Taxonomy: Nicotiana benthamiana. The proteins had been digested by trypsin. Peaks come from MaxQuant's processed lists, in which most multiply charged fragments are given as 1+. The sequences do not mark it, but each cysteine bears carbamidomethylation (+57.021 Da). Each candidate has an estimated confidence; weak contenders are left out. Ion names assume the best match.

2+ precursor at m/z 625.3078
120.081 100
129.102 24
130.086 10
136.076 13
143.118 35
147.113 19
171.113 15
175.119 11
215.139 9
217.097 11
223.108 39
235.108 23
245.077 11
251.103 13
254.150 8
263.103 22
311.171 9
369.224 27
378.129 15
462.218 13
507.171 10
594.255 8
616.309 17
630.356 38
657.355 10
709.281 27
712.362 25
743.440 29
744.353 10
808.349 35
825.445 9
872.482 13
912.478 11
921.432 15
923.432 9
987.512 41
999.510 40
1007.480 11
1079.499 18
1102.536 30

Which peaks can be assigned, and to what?
- immonium F, 120.081
- y1-18, 129.102
- y1-17, 130.086
- y1, 147.113
- a2, 235.108
- int DE, 245.077
- b2, 263.103
- b3, 378.129
- b4, 507.171
- y5, 630.356
- y6, 743.440
- y7, 872.482
- y8, 987.512
- y9, 1102.536

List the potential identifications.
FDDEINQQLK (confident, 99%)